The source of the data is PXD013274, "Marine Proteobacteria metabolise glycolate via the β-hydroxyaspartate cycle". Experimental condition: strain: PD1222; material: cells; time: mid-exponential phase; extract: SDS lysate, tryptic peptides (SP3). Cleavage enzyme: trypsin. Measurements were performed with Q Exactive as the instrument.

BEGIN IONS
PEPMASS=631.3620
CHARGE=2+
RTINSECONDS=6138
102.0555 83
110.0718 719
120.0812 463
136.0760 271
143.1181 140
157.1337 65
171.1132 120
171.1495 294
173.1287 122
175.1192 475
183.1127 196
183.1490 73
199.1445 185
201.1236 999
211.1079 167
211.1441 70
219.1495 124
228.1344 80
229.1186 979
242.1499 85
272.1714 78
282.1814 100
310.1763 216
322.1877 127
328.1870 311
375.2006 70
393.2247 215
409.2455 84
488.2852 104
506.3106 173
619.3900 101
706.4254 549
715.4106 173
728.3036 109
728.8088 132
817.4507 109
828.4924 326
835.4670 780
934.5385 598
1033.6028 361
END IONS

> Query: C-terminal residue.
Arginine, i.e. R.

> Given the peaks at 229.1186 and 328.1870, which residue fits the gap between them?
Measured gap 99.0684 versus residue mass 99.0684: a match to valine (V).

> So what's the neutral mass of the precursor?
1260.709 Da, i.e. (m/z − 1.00728) × 2.

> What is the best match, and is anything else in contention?
EVVVESLLAFR
Confidence: 99%
Other candidates: none close

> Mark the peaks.
102.06 a1+ | 120.08 imm(F) | 171.15 internal-VV-CO | 175.12 y1+ | 199.14 internal-VV | 201.12 a2+ | 211.11 b2-H2O+ | 229.12 b2+ | 310.18 b3-H2O+ | 322.19 y2+ | 328.19 b3+ | 393.22 y3+ | 409.25 b4-H2O+ | 506.31 y4+ | 619.39 y5+ | 706.43 y6+ | 817.45 y7-H2O+ | 835.47 y7+ | 934.54 y8+ | 1033.60 y9+

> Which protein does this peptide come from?
Delta-aminolevulinic acid dehydratase (Pden_3809, A1B8N1), residues 276 to 286.